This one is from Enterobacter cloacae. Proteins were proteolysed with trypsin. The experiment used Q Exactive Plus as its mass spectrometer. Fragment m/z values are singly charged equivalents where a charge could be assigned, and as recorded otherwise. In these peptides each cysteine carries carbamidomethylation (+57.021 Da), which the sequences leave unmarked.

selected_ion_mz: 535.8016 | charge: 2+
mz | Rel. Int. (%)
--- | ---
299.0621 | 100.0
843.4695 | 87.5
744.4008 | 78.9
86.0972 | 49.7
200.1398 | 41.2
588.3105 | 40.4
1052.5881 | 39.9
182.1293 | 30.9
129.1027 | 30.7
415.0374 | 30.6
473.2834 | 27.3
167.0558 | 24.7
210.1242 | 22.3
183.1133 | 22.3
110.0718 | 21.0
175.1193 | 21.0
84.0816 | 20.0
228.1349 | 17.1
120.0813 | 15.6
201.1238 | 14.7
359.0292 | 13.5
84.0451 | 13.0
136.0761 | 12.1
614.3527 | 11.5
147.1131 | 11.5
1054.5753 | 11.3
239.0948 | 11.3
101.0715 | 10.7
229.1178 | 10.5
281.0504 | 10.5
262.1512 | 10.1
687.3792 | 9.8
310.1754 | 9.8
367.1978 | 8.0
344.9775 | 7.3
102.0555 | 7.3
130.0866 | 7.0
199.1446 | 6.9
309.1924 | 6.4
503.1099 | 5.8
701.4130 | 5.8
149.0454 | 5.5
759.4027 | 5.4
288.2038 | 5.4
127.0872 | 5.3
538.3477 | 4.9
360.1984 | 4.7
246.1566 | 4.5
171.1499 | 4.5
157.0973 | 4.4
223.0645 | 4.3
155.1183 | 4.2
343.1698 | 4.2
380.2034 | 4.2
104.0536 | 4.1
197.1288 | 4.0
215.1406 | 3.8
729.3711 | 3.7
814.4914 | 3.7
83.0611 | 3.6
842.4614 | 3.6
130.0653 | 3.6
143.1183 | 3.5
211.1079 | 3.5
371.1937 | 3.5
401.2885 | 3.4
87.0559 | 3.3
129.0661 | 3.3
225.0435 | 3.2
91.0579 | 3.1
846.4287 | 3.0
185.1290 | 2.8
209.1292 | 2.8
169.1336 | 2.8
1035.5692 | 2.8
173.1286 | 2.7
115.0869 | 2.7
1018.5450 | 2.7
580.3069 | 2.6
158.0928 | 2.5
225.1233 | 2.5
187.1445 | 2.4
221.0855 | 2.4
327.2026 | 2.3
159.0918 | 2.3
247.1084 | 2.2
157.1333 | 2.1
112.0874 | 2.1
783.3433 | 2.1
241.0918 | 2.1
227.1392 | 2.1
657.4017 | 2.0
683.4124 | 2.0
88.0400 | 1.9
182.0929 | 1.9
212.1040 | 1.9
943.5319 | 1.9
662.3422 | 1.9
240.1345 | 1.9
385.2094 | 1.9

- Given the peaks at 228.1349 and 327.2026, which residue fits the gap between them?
  Difference 99.0677, in line with valine (V) (residue mass 99.0684).

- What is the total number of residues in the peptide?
  Residues: 10.

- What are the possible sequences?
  {"QVVGVDINAR": "confident, 99%"}

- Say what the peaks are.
  843.4695 -> y8, 744.4008 -> y7, 86.0972 -> L/I immonium, 200.1398 -> a2, 588.3105 -> y5, 129.1027 -> internal-VG-CO, 473.2834 -> y4, 210.1242 -> b2-H2O, 175.1193 -> y1, 228.1349 -> b2, 201.1238 -> internal-DI-CO, 84.0451 -> Q-NH3 immonium, 101.0715 -> a1, 229.1178 -> internal-DI, 687.3792 -> y6, 310.1754 -> b3-NH3, 367.1978 -> b4-NH3, 199.1446 -> internal-VV, 309.1924 -> b3-H2O, 360.1984 -> y3, 246.1566 -> y2, 171.1499 -> internal-VV-CO, 157.0973 -> internal-VG, 343.1698 -> y3-NH3, 211.1079 -> b2-NH3, 371.1937 -> internal-VGVD, 87.0559 -> N immonium, 580.3069 -> b6-H2O, 158.0928 -> y1-NH3, 327.2026 -> b3, 112.0874 -> R-NH3 immonium, 88.0400 -> D immonium, 385.2094 -> internal-GVDI

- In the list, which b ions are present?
  b2 and b3.

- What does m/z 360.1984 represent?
  m/z 360.1984 represents y3, namely the last 3 residues (NAR), charge 1+.